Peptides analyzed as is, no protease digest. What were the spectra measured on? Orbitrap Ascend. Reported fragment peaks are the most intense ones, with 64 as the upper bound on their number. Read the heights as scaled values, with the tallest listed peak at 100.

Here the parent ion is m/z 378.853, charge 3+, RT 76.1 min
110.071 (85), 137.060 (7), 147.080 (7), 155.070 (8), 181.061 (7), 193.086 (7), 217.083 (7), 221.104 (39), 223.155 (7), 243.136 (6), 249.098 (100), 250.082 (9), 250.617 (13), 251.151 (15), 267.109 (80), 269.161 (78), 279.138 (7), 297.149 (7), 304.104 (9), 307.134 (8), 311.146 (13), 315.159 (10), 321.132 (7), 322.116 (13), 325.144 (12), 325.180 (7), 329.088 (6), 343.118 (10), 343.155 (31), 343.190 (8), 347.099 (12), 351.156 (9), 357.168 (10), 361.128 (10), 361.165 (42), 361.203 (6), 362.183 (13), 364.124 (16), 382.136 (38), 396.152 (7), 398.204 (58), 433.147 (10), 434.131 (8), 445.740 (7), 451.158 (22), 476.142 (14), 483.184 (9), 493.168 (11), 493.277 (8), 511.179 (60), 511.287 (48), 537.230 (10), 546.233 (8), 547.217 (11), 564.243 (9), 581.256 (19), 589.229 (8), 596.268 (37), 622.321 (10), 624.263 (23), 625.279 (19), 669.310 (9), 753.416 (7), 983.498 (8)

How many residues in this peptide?
9 amino acid residues.

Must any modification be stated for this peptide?
No, none.

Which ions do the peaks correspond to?
y2 +HL (269.161), y3 +E (398.204), y4 +L (511.287), y6 +EL (753.416), y7++ +H (445.740), b3 +DEH (382.136), b4 +E (511.179), b5 +L (624.263), y2-H2O (251.151), y4-H2O (493.277), b3-H2O (364.124), b4-H2O (493.168), a2 (217.083), a4 (483.184), a5 (596.268), int EHE (396.152), H immonium (110.071)

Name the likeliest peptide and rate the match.
1. DEHELLEHL [99%]

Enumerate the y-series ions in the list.
y2, y3, y4, y6 and y7.